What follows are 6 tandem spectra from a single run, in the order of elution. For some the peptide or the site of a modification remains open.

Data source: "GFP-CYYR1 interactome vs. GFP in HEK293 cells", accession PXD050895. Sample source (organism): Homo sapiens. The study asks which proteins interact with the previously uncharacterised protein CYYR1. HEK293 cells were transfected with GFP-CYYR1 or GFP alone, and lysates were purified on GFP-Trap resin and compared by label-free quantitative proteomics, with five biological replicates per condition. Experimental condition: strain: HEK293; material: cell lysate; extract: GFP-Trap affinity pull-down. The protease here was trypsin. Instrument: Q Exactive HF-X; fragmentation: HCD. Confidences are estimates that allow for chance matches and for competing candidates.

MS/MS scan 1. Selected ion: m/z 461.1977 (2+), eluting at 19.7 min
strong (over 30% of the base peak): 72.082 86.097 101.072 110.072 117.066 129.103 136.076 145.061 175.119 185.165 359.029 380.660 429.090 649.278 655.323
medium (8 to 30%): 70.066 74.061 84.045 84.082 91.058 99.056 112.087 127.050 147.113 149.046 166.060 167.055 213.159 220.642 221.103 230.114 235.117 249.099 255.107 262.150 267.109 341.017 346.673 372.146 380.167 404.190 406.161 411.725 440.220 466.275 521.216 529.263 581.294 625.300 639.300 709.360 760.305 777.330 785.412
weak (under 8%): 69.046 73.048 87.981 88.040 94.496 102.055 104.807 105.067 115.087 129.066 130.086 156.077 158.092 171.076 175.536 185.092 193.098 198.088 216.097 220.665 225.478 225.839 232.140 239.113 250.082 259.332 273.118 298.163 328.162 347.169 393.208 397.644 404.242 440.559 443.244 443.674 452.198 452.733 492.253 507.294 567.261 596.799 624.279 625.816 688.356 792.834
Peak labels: y1 175.119; y4 521.216; y5 649.278; b2 129.066; b3 216.097; b4 273.118; y1-17 158.092; b3-18 198.088; b4-18 255.107; a2 101.072; prec-18^2+ 452.198; imm(Q-17) 84.045; imm(D) 88.040; imm(R-17) 112.087
Proposed sequence: AGSGQDQCR (45%)

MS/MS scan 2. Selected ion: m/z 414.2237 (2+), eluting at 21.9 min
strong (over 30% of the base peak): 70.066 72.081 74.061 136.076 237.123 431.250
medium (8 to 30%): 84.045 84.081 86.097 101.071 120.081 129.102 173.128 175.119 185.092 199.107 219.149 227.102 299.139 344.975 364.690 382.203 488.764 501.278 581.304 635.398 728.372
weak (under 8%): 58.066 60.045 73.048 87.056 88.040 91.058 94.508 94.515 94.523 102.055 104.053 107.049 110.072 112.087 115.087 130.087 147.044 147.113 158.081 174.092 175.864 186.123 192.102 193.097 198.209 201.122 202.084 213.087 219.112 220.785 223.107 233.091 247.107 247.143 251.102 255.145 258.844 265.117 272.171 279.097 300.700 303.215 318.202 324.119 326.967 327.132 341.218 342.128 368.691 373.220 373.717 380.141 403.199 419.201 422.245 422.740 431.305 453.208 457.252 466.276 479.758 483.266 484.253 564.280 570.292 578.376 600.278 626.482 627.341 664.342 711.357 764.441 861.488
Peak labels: none
Proposed sequence: none found
Some peaks fit a peptide that may have been co-isolated: TYDPEGFKKR (3+, m/z 414.21): y1 175.119; b2 265.117; y2 303.215; y3 431.305; y4 578.376; y5 635.398; y6 764.441; y7 861.488

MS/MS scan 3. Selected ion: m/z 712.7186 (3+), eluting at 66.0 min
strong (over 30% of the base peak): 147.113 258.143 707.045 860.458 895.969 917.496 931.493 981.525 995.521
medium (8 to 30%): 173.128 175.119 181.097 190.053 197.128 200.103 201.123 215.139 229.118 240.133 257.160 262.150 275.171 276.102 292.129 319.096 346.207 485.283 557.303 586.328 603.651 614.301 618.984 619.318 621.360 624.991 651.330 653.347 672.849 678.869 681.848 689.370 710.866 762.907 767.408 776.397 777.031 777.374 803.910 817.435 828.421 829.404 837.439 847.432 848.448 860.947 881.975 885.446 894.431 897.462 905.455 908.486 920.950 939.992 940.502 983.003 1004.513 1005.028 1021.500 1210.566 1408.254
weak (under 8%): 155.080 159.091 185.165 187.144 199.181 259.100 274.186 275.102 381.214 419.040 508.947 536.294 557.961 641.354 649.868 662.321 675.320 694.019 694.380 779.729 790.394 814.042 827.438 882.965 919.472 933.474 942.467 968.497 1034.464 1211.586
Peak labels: y1 147.113; y2 275.171; y3 346.207; y11^2+ 649.868; b13^2+ 803.910; b14^2+ 860.458; b15^2+ 895.969; b16^2+ 931.493; b17^2+ 995.521; y2-18 257.160; y2-17 258.143; a2 197.128; prec-17^3+ 707.045
Proposed sequence: [-17.0265]-QLLEELERQRQAELAAQK (75%)

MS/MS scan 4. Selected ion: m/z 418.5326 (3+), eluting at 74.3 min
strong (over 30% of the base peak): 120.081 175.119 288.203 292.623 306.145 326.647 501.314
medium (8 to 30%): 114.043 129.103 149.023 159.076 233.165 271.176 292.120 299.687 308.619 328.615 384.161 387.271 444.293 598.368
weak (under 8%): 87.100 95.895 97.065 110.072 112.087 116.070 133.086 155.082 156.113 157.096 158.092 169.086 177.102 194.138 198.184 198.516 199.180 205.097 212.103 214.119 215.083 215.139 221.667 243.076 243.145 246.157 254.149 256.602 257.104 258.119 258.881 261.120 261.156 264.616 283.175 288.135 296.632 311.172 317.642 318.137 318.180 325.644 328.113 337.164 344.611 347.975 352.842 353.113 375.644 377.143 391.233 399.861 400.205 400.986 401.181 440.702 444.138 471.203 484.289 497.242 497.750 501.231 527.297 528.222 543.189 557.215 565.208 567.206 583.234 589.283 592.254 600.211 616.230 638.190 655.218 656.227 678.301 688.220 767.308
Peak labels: none
Proposed sequence: not identified

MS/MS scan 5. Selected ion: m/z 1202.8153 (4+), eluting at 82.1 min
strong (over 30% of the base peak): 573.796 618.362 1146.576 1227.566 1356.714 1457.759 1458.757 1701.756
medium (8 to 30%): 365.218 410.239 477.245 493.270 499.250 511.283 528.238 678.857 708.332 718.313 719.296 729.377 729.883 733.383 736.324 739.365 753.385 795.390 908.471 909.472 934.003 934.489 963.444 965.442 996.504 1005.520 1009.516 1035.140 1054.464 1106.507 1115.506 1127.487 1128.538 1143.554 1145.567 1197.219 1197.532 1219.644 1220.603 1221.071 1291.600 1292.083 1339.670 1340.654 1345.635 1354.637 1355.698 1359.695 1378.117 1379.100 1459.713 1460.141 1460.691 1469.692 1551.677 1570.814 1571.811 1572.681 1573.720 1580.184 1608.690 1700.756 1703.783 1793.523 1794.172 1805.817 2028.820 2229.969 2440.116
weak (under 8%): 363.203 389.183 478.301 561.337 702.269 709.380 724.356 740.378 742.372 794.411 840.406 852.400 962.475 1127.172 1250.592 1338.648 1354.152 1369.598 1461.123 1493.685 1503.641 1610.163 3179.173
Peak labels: none
Proposed sequence: none found

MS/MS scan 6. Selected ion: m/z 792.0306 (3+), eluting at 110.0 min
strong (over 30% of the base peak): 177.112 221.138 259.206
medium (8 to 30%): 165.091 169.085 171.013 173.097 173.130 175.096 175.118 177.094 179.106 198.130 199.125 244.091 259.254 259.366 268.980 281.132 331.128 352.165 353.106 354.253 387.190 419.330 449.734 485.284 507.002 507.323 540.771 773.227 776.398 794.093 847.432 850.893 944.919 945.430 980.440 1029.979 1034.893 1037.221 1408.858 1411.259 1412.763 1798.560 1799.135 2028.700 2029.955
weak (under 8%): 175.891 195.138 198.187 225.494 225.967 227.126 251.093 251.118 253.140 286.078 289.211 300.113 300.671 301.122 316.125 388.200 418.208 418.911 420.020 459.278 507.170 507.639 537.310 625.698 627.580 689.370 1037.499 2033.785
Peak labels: none
Proposed sequence: not identified